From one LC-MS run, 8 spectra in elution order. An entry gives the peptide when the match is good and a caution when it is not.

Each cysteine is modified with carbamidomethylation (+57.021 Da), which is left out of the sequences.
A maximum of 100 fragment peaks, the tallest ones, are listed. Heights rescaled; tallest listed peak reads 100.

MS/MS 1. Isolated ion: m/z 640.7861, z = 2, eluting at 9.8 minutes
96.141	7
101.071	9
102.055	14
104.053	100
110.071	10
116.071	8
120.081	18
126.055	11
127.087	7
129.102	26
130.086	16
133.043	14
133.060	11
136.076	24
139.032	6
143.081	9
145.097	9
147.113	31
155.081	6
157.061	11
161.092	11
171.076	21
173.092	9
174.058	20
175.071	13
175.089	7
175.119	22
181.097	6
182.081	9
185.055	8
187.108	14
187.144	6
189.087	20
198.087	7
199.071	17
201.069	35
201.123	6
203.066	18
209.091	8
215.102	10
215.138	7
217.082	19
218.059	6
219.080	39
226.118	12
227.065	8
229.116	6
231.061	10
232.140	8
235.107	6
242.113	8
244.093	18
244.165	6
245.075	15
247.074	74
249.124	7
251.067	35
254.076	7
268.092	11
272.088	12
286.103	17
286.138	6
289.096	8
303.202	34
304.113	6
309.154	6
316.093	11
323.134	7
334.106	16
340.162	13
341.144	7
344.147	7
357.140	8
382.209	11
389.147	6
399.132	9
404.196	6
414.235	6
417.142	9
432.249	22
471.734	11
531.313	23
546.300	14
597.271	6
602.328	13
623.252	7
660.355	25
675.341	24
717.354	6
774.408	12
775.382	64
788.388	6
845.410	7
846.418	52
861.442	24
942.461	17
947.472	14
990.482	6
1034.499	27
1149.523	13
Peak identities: 102.055 Imm-E, 104.053 Imm-M, 129.102 y1-H2O, 130.086 y1-NH3, 147.113 y1, 219.080 a2, 247.074 b2, 286.103 int. DST-H2O, 286.138 int. VEG, 303.202 y3, 304.113 int. DST, 316.093 b3-H2O, 334.106 b3, 344.147 int. N(+0.98)EV, 414.235 y4-H2O, 417.142 b4-H2O, 432.249 y4, 531.313 y5, 660.355 y6, 775.382 y7, 846.418 y8, 947.472 y9, 1034.499 y10, 1149.523 y11
Top candidate: MDSTAN(+0.98)EVEGVK [confident, 99%]
Monoisotopic mass: 1279.5602 Da; Share of listed intensity explained: 43%

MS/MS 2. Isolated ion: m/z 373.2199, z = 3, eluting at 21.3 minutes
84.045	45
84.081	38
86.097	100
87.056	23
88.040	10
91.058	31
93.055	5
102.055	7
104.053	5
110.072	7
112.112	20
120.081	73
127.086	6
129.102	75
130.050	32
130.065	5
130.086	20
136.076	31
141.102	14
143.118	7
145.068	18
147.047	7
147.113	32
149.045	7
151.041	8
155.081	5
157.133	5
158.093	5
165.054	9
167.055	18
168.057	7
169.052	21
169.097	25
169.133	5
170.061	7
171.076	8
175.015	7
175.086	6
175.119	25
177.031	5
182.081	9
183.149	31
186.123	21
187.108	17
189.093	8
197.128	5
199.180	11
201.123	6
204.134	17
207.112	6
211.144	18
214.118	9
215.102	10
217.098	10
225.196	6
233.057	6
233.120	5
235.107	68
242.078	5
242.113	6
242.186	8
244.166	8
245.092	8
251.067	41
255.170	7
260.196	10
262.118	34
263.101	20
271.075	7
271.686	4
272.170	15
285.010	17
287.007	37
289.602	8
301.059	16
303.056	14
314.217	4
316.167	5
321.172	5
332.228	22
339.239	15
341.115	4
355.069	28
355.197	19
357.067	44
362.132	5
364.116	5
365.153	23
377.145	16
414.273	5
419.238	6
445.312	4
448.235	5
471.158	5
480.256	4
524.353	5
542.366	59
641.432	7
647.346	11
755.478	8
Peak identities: 84.081 Imm-K-NH3, 86.097 Imm-L/I, 87.056 Imm-N, 88.040 Imm-D, 120.081 Imm-F, 129.102 y1-H2O, 130.086 y1-NH3, 147.113 y1, 186.123 y2-H2O, 187.108 a2, 204.134 y2, 215.102 b2, 271.686 y5^2, 314.217 y3-H2O, 332.228 y3, 339.239 int. PLK, 377.145 int. DFN, 445.312 y4, 542.366 y5, 641.432 y6, 755.478 y7
Top candidate: VDFNVPLKGK as its M+1 isotope [confident, 99%]
Monoisotopic mass: 1115.6339 Da; Share of listed intensity explained: 35%

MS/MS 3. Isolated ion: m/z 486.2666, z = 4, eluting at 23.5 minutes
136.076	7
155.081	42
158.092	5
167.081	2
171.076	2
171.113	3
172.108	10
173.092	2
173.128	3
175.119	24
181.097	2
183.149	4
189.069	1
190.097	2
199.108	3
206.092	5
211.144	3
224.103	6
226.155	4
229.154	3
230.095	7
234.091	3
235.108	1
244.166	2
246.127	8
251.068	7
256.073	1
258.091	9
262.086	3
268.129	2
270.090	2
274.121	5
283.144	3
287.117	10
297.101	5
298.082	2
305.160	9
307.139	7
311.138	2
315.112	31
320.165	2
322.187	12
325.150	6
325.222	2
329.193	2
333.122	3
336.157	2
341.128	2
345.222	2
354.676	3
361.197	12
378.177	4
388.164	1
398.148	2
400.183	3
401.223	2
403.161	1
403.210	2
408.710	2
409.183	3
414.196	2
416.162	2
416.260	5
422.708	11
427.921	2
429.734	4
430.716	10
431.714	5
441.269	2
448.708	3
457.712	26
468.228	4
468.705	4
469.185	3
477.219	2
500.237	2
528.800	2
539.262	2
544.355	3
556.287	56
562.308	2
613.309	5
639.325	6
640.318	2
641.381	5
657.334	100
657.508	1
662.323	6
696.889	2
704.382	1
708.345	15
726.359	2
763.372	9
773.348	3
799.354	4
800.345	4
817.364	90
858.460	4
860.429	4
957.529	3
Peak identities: 158.092 y1-NH3, 175.119 y1, 345.222 y3, 401.223 y7^2, 416.260 y4, 427.921 y12^3, 429.734 y8^2, 528.800 y10^2, 544.355 y5, 641.381 y12^2, 696.889 y13-H2O^2, 704.382 y6, 858.460 y8, 957.529 y9
Top candidate: GSICLEPKVVGPCKAGIR as its M+1 isotope [fairly confident, 90%]
Monoisotopic mass: 1940.0336 Da; Share of listed intensity explained: 9%

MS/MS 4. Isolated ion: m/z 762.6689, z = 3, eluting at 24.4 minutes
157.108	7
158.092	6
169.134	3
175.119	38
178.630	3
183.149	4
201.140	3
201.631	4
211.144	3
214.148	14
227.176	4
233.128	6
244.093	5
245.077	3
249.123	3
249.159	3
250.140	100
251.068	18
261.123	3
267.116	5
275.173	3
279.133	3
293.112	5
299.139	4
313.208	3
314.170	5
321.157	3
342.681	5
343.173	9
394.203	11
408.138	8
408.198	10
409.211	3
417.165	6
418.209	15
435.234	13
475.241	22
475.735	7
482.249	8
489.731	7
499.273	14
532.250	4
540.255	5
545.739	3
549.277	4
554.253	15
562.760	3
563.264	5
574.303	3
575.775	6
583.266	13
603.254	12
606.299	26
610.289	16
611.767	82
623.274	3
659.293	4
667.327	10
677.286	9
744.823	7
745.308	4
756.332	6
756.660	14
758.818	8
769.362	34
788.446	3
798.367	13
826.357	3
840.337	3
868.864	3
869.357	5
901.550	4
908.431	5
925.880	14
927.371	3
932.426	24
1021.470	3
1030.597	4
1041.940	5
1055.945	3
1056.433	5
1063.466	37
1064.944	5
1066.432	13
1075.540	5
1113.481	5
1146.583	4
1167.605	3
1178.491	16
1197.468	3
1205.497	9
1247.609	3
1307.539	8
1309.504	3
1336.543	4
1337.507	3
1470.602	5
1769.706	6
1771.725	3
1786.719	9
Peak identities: 157.108 b2^2, 158.092 y1-NH3, 175.119 y1, 233.128 int. PY-CO, 244.093 int. DQ, 245.077 int. ED, 250.140 b4^2, 261.123 int. PY, 293.112 int. YE, 313.208 b2, 314.170 b5^2, 321.157 y2-NH3, 342.681 b6^2, 343.173 int. RAD, 408.138 int. YED, 408.198 b7^2, 418.209 y3-NH3, 435.234 y3, 482.249 b4-NH3, 489.731 b8^2, 499.273 b4, 532.250 y4-NH3, 545.739 b9-NH3^2, 549.277 y4, 554.253 b9^2, 603.254 b10-NH3^2, 606.299 y5, 611.767 b10^2, 667.327 b6-NH3, 677.286 b11^2, 756.332 precursor-H2O^3, 756.660 precursor-NH3^3, 758.818 b12^2, 769.362 y6, 798.367 b7-NH3, 868.864 b14^2, 869.357 b14^2 13C, 925.880 b15^2, 932.426 y7, 1055.945 b17^2, 1056.433 y17-NH3^2, 1063.466 y8, 1064.944 y17^2, 1178.491 y9, 1205.497 b10-NH3, 1307.539 y10, 1336.543 b11-NH3, 1470.602 y11, 1769.706 y14-NH3, 1786.719 y14
Top candidate: RRADQGMYEDMYYGNPYR as its M+1 isotope [confident, 99%]
Monoisotopic mass: 2283.9790 Da; Share of listed intensity explained: 71%

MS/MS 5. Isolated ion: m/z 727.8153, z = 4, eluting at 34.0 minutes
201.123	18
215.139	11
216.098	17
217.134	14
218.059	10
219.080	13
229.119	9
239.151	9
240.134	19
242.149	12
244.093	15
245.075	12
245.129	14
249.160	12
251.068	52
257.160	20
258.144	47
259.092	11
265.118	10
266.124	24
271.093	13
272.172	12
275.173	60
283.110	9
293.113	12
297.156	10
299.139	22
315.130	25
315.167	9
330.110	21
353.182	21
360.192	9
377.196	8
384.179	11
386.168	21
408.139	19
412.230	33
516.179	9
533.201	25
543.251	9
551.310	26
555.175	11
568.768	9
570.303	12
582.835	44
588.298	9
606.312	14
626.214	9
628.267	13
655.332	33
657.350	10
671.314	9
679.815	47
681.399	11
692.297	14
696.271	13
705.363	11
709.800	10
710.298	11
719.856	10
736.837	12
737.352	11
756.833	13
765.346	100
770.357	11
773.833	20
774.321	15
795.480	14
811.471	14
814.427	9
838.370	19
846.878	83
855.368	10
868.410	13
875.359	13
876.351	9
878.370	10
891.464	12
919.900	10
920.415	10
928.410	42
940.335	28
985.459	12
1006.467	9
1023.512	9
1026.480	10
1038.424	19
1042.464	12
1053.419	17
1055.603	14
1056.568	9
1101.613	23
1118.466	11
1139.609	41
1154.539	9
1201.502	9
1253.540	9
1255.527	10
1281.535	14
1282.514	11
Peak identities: 257.160 y2-H2O, 258.144 y2-NH3, 275.173 y2, 315.130 b3, 377.196 int. YRG, 386.168 b4, 408.139 int. YED, 412.230 y3, 516.179 b5-NH3, 533.201 b5, 555.175 int. M(+15.99)YED, 655.332 y5, 679.815 y11^2, 696.271 b6, 736.837 y12^2, 756.833 y13-NH3^2, 765.346 y13^2, 770.357 y6, 838.370 y14-NH3^2, 846.878 y14^2, 919.900 y15-NH3^2, 928.410 y15^2, 940.335 b8, 1042.464 y17^2, 1053.419 b9
Top candidate: ADQAM(+15.99)YEDLYYGNPYRGDN(+0.98)GWHQK [confident, 98%]
Monoisotopic mass: 2907.2195 Da; Share of listed intensity explained: 41%

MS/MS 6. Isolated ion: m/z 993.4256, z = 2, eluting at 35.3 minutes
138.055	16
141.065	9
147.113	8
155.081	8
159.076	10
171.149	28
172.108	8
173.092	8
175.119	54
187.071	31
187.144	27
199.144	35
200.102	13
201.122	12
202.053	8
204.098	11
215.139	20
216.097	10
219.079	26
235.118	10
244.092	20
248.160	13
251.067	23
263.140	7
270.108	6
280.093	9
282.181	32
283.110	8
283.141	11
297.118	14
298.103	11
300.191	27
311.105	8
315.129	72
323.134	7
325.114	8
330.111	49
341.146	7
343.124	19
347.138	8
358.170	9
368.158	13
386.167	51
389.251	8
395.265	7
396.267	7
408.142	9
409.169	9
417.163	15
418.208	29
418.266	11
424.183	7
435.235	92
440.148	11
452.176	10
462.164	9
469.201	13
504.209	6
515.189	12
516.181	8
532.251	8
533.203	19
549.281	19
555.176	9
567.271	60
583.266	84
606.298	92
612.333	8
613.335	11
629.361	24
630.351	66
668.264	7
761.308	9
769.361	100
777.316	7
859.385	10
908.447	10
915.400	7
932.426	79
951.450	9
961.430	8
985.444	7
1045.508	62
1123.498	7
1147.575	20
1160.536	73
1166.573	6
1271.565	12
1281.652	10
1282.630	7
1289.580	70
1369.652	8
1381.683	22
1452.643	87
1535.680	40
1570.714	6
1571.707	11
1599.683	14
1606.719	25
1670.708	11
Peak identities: 159.076 a2, 172.108 int. QA-CO, 175.119 y1, 187.071 b2, 200.102 int. QA, 216.097 int. DQ-CO, 219.079 int. AM(+15.99), 244.092 int. DQ, 283.110 int. M(+15.99)Y-CO, 297.118 b3-H2O, 298.103 b3-NH3, 311.105 int. M(+15.99)Y, 315.129 b3, 347.138 int. QAM(+15.99), 358.170 a4, 368.158 b4-H2O, 386.167 b4, 408.142 int. YED, 418.208 y3-NH3, 435.235 y3, 440.148 int. M(+15.99)YE, 462.164 int. DQAM(+15.99), 469.201 b5-CH4SO, 515.189 b5-H2O, 516.181 b5-NH3, 532.251 y4-NH3, 533.203 b5, 549.281 y4, 555.176 int. M(+15.99)YED, 606.298 y5, 761.308 b7-CH4SO, 769.361 y6, 915.400 y7-NH3, 932.426 y7, 1045.508 y8, 1160.536 y9, 1271.565 y10-H2O, 1289.580 y10, 1452.643 y11, 1535.680 y12-CH4SO, 1599.683 y12, 1606.719 y13-CH4SO, 1670.708 y13
Top candidate: ADQAM(+15.99)YEDLYYGNPYR as its M+1 isotope [confident, 99%]
Monoisotopic mass: 1983.8309 Da; Share of listed intensity explained: 59%

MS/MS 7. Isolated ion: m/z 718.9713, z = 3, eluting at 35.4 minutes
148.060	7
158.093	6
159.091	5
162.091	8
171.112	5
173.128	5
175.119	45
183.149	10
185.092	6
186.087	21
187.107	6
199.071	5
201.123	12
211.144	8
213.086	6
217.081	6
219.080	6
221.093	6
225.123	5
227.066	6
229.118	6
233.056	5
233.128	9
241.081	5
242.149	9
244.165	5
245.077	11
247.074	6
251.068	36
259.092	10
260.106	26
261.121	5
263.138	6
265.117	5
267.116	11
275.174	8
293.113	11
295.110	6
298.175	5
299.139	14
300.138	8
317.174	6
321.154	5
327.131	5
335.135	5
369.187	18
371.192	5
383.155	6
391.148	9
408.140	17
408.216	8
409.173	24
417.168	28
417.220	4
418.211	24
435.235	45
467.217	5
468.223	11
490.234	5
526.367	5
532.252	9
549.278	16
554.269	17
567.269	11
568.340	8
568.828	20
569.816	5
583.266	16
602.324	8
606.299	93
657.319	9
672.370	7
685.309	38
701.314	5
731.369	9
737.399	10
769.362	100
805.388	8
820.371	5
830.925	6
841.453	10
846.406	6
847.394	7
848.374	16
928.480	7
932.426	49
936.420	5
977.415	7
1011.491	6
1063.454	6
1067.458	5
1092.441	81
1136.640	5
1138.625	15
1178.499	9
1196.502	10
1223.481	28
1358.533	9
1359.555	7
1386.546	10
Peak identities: 158.093 y1-NH3, 175.119 y1, 186.087 int. QG, 217.081 int. ED-CO, 219.080 int. DM-CO, 221.093 int. YG, 227.066 int. ED-H2O, 233.128 int. PY-CO, 245.077 int. ED, 247.074 int. DM, 261.121 int. PY, 265.117 int. YE-CO, 267.116 int. MY-CO, 293.113 int. YE, 295.110 int. MY, 299.139 int. YY-CO, 321.154 y2-NH3, 327.131 int. YY, 335.135 int. YGN, 369.187 b3, 408.140 int. YED, 418.211 y3-NH3, 435.235 y3, 532.252 y4-NH3, 549.278 y4, 554.269 b5, 606.299 y5, 685.309 b6, 769.362 y6, 820.371 a7, 848.374 b7, 932.426 y7, 977.415 b8, 1092.441 b9, 1178.499 y9, 1223.481 b10, 1386.546 b11
Top candidate: (+26.02)-RADQGMYEDMYYGNPYR [leaning, 75%]

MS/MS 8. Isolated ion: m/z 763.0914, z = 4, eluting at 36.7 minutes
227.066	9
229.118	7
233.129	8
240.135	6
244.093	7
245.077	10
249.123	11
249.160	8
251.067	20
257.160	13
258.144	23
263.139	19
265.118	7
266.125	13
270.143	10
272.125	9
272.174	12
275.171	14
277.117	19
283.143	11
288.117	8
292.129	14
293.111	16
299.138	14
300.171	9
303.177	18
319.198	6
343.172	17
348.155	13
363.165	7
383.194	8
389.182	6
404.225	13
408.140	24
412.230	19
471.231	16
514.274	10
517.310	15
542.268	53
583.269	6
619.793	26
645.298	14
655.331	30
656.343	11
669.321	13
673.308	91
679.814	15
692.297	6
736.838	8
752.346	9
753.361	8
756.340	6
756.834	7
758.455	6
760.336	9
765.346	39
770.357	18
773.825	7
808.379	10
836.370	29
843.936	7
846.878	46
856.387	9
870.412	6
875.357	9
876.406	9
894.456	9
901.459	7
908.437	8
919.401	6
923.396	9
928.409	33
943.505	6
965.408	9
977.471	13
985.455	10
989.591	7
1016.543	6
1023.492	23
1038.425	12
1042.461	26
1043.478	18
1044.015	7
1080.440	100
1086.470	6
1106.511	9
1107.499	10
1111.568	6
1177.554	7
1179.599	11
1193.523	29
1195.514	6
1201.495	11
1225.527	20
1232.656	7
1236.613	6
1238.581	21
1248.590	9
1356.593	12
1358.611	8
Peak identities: 227.066 int. ED-H2O, 229.118 int. DL, 244.093 int. DQ, 245.077 int. ED, 257.160 y2-H2O, 258.144 y2-NH3, 265.118 int. YE-CO, 266.125 int. HQ, 275.171 y2, 293.111 int. YE, 343.172 b3, 408.140 int. YED, 412.230 y3, 471.231 b4, 514.274 a5, 542.268 b5, 655.331 y5, 673.308 b6, 679.814 y11^2, 736.838 y12^2, 756.340 y13-H2O^2, 756.834 y13-NH3^2, 765.346 y13^2, 770.357 y6, 808.379 a7, 836.370 b7, 846.878 y14^2, 919.401 y15-H2O^2, 928.409 y15^2, 965.408 b8, 1042.461 y17^2, 1080.440 b9, 1193.523 b10, 1356.593 b11, 1358.611 y11
Top candidate: RADQAMYEDLYYGNPYRGDN(+0.98)GWHQK as its M+1 isotope [fairly confident, 90%]
Monoisotopic mass: 3047.3257 Da; Share of listed intensity explained: 53%

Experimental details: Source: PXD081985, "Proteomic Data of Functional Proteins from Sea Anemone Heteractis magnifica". Proteins of the sea anemone Heteractis magnifica tentacle and column were profiled by integrating transcriptome and shotgun proteomics to catalogue venom and functional protein families. This deposit holds tissue proteome runs; the tissues were compared descriptively. Experimental condition: organism: Heteractis magnifica; material: tentacle tissue. Proteins were subjected to digestion with trypsin. Spectra were acquired by HCD fragmentation; the instrument was Q Exactive.